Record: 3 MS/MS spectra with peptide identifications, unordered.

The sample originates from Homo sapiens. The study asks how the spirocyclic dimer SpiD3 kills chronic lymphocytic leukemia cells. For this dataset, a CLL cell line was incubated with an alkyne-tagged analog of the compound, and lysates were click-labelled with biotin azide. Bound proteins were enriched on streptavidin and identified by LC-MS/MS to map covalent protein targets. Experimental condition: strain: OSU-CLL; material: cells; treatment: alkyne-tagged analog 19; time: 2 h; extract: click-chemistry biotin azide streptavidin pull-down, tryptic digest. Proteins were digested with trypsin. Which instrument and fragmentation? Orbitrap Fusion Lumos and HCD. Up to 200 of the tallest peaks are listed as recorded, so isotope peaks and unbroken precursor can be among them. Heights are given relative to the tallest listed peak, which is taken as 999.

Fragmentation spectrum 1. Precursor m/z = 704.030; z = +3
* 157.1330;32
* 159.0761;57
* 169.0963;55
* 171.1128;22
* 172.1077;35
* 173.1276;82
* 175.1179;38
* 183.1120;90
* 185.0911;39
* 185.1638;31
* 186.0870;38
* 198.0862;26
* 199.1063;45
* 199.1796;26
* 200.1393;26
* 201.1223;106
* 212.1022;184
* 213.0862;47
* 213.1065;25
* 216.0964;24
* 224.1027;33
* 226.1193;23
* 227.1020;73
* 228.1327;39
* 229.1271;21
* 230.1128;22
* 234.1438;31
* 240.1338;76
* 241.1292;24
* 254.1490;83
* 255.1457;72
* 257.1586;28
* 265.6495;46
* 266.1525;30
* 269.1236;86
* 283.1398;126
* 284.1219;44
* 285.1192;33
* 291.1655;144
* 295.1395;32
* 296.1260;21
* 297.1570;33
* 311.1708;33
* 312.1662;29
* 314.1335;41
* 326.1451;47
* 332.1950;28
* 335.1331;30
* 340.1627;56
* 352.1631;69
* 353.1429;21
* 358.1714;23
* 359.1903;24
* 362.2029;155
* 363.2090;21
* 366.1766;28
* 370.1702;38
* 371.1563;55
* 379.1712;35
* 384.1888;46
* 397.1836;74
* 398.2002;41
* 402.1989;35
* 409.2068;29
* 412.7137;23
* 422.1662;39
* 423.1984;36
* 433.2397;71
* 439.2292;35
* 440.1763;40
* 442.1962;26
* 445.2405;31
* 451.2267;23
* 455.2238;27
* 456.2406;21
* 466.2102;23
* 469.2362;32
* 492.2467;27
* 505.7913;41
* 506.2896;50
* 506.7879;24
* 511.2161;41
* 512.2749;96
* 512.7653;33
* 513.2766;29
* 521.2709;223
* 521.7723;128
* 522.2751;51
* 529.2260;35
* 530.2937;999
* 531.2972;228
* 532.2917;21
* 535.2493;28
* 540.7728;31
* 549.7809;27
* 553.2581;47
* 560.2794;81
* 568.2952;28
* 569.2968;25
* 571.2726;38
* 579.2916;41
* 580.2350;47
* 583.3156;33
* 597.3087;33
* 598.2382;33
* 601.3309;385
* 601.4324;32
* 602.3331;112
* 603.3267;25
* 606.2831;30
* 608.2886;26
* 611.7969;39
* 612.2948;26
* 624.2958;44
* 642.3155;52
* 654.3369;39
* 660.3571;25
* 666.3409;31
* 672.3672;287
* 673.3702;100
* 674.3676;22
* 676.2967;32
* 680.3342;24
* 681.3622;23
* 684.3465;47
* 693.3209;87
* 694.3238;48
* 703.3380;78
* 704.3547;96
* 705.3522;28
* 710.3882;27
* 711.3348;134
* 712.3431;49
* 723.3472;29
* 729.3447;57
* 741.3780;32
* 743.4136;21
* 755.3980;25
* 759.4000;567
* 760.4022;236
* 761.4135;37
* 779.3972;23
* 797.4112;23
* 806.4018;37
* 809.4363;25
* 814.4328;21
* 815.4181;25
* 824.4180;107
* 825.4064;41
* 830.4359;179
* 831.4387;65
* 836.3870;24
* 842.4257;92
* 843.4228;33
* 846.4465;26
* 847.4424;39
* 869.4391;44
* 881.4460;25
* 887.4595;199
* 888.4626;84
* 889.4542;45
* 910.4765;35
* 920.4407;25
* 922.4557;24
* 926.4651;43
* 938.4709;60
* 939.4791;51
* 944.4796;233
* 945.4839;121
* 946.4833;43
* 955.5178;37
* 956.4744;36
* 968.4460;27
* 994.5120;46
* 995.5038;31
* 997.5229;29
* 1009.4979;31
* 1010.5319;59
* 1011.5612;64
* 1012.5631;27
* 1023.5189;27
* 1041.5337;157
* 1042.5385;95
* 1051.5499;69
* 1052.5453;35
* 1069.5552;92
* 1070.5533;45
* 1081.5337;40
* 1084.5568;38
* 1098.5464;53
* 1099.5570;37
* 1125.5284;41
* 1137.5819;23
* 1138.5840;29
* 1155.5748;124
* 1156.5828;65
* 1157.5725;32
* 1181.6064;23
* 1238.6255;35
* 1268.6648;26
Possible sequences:
1) ISASGPESLLGGPGGASAAPAAGSK [99%]
Bonds covered: 20 of 24
Peak labels:
mz,ion
530.2937,y6
759.4000,y9
601.3309,y7
672.3672,y8
760.4022,y9 iso1
944.4796,y12
531.2972,y6 iso1
521.2709,y13^2
887.4595,y11
212.1022,GGP internal
830.4359,y10
1041.5337,y13
362.2029,y4
291.1655,y3
711.3348,b8-18
521.7723,y13^2 iso1
283.1398,PGGA internal
1155.5748,y15
945.4839,y12 iso1
602.3331,y7 iso1
824.4180,b9-18
201.1223,b2
673.3702,y8 iso1
1042.5385,y13 iso1
1069.5552,b12
842.4257,b9
183.1120,b2-18
269.1236,GGPG internal
888.4626,y11 iso1
254.1490,b3-18
173.1276,a2
240.1338,AAP internal
227.1020,PE internal
433.2397,y5
1051.5499,b12-18
831.4387,y10 iso1
1156.5828,y15 iso1
729.3447,b8
159.0761,SA internal
169.0963,AP internal
371.1563,SGPE internal
1098.5464,y14
642.3155,b7
522.2751,y13^2 iso2
712.3431,b8-18 iso1
994.5120,b11-18
265.6495,y6^2
384.1888,PAAGS internal
199.1063,PE-28 internal
1070.5533,b12 iso1
624.2958,b7-18
284.1219,GPE internal
869.4391,y11-18
926.4651,y12-18
946.4833,y12 iso2
398.2002,b5-18
314.1335,PES internal
1081.5337,y14-17
228.1327,LGG internal
370.1702,PGGAS internal
186.0870,GGA internal
1099.5570,y14 iso1
955.5178,b10
1052.5453,b12-18 iso1
583.3156,y7-18
297.1570,PAAG internal
843.4228,b9 iso1
311.1708,AAPA internal
540.7728,y14-18^2
666.3409,y24^3
234.1438,y2
266.1525,y6^2 iso1
549.7809,y14^2
1023.5189,y13-18
1268.6648,y16
198.0862,ASG-18 internal
213.1065,GGP internal iso1
359.1903,b4
216.0964,ASG internal
230.1128,ASA internal
171.1128,LG internal
674.3676,y8 iso2
814.4328,a9
296.1260,PES-18 internal
363.2090,y4 iso1

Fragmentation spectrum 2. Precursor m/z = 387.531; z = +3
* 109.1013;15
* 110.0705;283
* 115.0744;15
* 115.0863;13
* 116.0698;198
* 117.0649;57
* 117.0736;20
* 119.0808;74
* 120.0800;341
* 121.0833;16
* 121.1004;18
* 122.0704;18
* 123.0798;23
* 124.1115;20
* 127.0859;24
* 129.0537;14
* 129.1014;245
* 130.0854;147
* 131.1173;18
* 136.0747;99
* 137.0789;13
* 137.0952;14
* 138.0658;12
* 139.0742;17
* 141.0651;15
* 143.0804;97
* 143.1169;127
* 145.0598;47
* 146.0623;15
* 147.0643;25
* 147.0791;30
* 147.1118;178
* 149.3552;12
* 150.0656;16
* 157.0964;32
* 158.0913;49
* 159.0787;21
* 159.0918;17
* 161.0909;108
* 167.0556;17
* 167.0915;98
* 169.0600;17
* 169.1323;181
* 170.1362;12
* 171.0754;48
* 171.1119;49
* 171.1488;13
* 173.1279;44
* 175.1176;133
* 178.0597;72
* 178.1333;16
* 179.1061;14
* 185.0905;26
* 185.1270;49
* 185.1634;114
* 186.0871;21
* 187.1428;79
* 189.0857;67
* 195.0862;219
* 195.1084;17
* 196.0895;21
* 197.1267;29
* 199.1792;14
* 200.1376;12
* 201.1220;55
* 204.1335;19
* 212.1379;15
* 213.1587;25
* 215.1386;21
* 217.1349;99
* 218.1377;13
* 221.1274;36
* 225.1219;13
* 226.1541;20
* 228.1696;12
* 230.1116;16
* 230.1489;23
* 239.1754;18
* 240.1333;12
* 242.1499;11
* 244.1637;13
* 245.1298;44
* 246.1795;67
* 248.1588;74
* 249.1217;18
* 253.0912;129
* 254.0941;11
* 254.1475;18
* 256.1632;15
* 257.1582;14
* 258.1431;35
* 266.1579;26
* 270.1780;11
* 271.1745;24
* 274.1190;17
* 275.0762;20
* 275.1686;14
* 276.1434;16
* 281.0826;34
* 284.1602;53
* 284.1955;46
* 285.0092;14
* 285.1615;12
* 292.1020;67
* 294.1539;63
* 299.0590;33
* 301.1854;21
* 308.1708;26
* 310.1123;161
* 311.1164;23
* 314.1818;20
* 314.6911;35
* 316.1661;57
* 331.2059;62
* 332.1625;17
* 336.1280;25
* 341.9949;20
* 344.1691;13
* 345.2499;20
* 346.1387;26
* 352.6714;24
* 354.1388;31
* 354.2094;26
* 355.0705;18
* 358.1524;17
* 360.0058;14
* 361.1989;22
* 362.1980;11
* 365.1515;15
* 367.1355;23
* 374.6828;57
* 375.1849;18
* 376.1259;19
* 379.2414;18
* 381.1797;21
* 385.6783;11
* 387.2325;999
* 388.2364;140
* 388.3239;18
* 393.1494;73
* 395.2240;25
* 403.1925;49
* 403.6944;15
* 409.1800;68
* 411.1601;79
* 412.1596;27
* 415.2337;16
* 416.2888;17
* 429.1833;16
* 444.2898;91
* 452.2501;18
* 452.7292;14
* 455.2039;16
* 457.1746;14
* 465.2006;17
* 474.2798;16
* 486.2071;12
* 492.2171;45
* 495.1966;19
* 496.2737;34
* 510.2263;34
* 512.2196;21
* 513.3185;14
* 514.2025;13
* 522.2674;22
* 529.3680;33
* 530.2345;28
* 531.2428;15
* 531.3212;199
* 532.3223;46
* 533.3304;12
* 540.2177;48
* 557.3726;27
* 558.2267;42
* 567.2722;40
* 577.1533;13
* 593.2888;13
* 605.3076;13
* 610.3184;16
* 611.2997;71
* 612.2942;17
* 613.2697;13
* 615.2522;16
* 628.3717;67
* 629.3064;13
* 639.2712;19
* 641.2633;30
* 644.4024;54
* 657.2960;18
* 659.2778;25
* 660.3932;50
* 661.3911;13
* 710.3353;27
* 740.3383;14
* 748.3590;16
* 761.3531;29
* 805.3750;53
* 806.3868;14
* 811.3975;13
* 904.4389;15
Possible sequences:
1) [Acetyl]-AGSVADSDAVVK [90%]
Bonds covered: 6 of 11
Peak labels:
mz,ion
129.1014,y1-18
147.1118,y1
130.0854,y1-17
143.0804,a2
246.1795,y2
171.0754,b2
173.1279,y3^2
266.1579,y5^2
345.2499,y3
416.2888,y4
230.1116,a3
257.1582,y5-18^2
228.1696,y2-18

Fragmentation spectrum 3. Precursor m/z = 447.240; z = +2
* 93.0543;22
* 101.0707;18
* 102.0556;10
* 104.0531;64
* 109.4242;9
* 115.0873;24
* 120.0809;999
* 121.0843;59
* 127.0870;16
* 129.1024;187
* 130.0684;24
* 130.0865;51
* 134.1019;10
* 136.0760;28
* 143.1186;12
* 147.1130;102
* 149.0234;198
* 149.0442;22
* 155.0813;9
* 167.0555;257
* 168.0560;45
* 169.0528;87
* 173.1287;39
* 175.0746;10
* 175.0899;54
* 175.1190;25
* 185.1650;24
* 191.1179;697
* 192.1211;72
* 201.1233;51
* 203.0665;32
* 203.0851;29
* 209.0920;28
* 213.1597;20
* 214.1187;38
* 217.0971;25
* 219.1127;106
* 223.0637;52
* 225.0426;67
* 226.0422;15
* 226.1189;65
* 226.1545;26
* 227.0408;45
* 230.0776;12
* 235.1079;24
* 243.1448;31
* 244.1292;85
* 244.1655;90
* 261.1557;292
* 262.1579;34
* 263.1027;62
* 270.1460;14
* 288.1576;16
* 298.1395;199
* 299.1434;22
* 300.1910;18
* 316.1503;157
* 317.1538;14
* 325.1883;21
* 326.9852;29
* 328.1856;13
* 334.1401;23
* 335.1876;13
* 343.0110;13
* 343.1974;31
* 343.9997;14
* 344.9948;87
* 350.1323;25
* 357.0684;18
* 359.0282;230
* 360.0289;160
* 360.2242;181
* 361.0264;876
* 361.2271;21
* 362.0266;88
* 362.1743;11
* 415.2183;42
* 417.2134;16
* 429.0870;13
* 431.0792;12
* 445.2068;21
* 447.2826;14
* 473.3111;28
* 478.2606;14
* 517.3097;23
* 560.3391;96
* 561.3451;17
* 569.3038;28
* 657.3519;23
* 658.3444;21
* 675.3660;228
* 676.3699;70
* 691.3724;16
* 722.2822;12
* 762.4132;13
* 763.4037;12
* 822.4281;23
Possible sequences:
1) AFDSIVNK [99%]
Bonds covered: 7 of 7
Peak labels:
mz,ion
120.0809,immonium F
191.1179,a2
261.1557,y2
675.3660,y6
298.1395,DSI-18 internal
129.1024,y1-18
360.2242,y3
316.1503,DSI internal
219.1127,b2
147.1130,y1
560.3391,y5
244.1292,y2-17
192.1211,a2 iso1
676.3699,y6 iso1
263.1027,FD internal
121.0843,immonium F iso1
201.1233,SI internal
130.0865,y1-17
415.2183,DSIV internal
173.1287,SI-28 internal
214.1187,VN internal
262.1579,y2 iso1
203.0665,DS internal
243.1448,y2-18
343.1974,y3-17
473.3111,y4
350.1323,FDS internal
235.1079,FD-28 internal
185.1650,IV-28 internal
334.1401,b3
822.4281,y7
657.3519,y6-18
299.1434,DSI-18 internal iso1
361.2271,y3 iso1
658.3444,y6-17
213.1597,IV internal
300.1910,SIV internal
561.3451,y5 iso1
317.1538,DSI internal iso1